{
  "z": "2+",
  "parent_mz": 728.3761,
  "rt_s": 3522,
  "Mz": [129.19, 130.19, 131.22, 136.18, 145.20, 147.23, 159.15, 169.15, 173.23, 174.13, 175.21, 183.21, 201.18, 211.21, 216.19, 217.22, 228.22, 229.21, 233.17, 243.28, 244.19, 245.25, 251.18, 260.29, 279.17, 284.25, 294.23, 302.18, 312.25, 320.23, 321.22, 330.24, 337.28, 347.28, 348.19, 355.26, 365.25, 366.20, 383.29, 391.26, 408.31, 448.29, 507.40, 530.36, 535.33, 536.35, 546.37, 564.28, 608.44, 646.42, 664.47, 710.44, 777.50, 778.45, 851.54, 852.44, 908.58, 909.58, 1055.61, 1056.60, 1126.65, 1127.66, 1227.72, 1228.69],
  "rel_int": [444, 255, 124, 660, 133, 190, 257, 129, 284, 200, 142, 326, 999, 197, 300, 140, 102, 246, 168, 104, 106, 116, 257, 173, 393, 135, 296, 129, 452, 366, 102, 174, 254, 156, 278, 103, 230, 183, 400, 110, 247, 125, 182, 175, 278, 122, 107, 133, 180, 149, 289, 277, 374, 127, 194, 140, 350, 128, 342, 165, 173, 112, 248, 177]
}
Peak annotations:
| m/z | ion |
|---|---|
| 260.29 | y2+ |
| 347.28 | y3+ |
| 448.29 | y4+ |
| 535.33 | y5+ |
| 664.47 | y6+ |
| 777.50 | y7+ |
| 908.58 | y8+ |
| 1055.61 | y9+ |
| 1126.65 | y10+ |
| 1227.72 | y11+ |
| 229.21 | b2+ |
| 330.24 | b3+ |
| 243.28 | y2-NH3+ |
| 646.42 | y6-H2O+ |
| 211.21 | b2-H2O+ |
| 312.25 | b3-H2O+ |
| 383.29 | b4-H2O+ |
| 530.36 | b5-H2O+ |
| 201.18 | a2+ |
| 302.18 | a3+ |
| 536.35 | y5+ 13C |
| 778.45 | y7+ 13C |
| 909.58 | y8+ 13C |
| 1056.60 | y9+ 13C |
| 1127.66 | y10+ 13C |
| 1228.69 | y11+ 13C |
Call: EVTAFMLESTSKL
Confidence in the match: 99%
Modifications: none | Calculated mass: 1454.7327 Da | Precursor mass error: +3.4 ppm | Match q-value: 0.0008 | Protein match: Orotidine 5'-phosphate decarboxylase (Tb05.6E7.750, Q57U85) | Residues: 446-458 | Residues the ladder does not order: E1-V2, K12-L13

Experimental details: Species: Trypanosoma brucei. The digest was prepared with trypsin. Precursors were fragmented using HCD; instrument: Orbitrap Fusion Lumos. Fragment tolerance: 0.5 m/z.